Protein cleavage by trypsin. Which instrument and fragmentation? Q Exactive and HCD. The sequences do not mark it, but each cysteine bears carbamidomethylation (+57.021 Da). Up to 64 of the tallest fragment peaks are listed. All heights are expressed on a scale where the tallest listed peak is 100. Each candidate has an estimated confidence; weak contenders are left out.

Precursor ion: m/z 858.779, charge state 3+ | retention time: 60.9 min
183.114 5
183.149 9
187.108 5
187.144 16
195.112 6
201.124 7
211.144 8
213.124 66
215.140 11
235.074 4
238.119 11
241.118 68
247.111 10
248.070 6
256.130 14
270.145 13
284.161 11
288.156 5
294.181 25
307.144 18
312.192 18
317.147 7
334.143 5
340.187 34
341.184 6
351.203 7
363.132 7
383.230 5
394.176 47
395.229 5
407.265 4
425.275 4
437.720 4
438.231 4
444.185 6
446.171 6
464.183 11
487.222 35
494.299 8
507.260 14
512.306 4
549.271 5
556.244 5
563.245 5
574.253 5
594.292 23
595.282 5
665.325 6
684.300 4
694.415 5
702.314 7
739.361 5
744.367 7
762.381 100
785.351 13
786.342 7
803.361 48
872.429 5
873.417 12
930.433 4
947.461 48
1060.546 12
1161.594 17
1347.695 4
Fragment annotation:
294.181 y_2
494.299 y_4
487.222 b_4
702.314 b_6
803.361 b_7
684.300 b_6-H2O
785.351 b_7-H2O
786.342 b_7-NH3
Best hit: [Delta:H(2)C(2)]-QGFQNTTIEQIASQAGVSPPTVFK [possible]
Measured neutral mass: 2573.315 Da